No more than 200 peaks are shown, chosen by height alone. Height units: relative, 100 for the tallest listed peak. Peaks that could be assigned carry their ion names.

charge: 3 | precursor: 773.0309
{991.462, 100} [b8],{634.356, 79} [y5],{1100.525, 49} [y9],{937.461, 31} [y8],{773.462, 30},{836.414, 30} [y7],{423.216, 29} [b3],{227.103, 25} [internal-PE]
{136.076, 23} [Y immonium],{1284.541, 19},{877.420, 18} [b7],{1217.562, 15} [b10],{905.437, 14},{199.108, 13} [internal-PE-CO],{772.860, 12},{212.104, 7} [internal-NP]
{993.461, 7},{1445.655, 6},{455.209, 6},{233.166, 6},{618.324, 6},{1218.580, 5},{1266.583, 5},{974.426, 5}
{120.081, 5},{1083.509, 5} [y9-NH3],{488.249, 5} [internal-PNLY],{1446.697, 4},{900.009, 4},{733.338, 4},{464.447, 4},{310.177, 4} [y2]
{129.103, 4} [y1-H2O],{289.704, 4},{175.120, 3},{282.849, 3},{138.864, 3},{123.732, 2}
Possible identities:
* WVHPEIDNPEYTSDPNLYK	high, 90%
Mods: none; Calculated mass: 2316.0699 Da; Precursor error: +0.4 ppm; Protein: Calreticulin (LOC113502294, A0A7E5WGW4); Protein positions: 289-307; Organism: Trichoplusia ni; Observed mass: 2316.071 Da

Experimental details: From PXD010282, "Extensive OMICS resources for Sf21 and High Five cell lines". Species in the dataset: Spodoptera frugiperda and Trichoplusia ni. The peptides come from proteins digested with trypsin. Processing: isotope clusters collapsed and converted to charge 1; other peaks left as measured.